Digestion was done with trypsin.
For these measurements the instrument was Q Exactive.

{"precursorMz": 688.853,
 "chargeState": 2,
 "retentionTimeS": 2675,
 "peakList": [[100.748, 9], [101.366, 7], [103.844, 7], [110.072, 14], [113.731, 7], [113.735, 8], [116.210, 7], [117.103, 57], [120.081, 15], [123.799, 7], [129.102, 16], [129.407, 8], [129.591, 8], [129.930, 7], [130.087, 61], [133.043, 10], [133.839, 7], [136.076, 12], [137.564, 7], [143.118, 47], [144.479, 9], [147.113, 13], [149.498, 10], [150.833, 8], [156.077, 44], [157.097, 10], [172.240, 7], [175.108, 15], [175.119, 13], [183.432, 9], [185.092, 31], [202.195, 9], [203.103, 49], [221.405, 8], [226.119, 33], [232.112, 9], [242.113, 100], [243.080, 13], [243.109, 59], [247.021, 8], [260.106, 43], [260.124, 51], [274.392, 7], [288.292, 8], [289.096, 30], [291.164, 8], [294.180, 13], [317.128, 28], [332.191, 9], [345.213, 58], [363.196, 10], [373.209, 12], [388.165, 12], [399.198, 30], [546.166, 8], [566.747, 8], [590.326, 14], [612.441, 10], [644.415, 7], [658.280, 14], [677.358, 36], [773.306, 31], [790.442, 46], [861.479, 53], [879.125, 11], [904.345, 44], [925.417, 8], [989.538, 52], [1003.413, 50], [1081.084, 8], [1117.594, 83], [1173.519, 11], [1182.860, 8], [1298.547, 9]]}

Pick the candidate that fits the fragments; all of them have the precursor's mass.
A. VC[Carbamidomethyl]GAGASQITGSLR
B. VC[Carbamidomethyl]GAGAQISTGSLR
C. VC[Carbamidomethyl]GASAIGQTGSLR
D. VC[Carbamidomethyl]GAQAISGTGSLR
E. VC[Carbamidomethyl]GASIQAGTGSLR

Candidate D. Number of matched b and y ions: 7 for A, 7 for B, 6 for C, 10 for D and 7 for E.

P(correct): 99%
Fragment ions: 133.04 is C(cam) immonium, 175.12 is y(1), 232.11 is a(2), 260.11 is b(2), 289.10 is internal C[Carbamidomethyl]GA, 317.13 is b(3), 388.17 is b(4), 590.33 is y(6), 677.36 is y(7), 790.44 is y(8), 861.48 is y(9), 989.54 is y(10), 1117.59 is y(12)